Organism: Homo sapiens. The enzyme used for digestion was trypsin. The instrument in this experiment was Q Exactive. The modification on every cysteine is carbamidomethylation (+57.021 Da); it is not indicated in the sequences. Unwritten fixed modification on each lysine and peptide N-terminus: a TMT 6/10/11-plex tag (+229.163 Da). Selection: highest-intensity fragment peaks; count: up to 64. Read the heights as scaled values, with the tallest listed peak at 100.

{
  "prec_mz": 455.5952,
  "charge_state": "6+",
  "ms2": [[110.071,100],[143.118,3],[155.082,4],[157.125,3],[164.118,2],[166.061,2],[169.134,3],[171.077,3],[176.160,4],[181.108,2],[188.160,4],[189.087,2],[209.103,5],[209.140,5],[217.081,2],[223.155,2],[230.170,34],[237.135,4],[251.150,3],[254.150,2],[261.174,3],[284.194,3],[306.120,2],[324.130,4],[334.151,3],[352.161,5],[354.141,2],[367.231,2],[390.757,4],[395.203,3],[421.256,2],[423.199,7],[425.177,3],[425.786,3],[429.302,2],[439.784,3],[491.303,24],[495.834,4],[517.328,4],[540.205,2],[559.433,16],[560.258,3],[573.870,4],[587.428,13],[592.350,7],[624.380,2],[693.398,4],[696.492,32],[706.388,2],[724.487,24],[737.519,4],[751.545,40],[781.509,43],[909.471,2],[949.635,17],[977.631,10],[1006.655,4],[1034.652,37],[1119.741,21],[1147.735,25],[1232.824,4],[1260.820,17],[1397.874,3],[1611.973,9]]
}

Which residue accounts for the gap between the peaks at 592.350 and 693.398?
Observed difference: 101.048. Matching residue: threonine (T). Residue mass: 101.048.

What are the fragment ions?
y2 +DK: 491.303
y3 +T: 592.350
y4 +T: 693.398
y6 +TD: 909.471
b1 +K: 587.428
b2 +H: 724.487
b3 +G: 781.509
b3^3: 261.174
b4^2 +P: 439.784
b5 +V: 977.631
b6 +G: 1034.652
b7 +L: 1147.735
b8 +L: 1260.820
b9 +H: 1397.874
b11 +VD: 1611.973
a1: 559.433
a2: 696.492
a5: 949.635
a6: 1006.655
a7: 1119.741
a8: 1232.824
int. GP: 155.082
int. AH-CO: 181.108
int. TD-CO: 189.087
int. AH: 209.103
int. HV-CO: 209.140
int. TD: 217.081
int. LH-CO: 223.155
int. HV: 237.135
int. LH: 251.150
int. GPV: 254.150
int. DAH: 324.130
int. HVD: 352.161
int. HTD: 354.141
int. PVGL: 367.231
int. GLLH: 421.256
int. HVDA: 423.199
int. DAHT: 425.177
imm(H): 110.071
intact tag: 230.170

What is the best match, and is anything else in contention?
KHGPVGLLHVDAHTDTTDK (prob. 99%)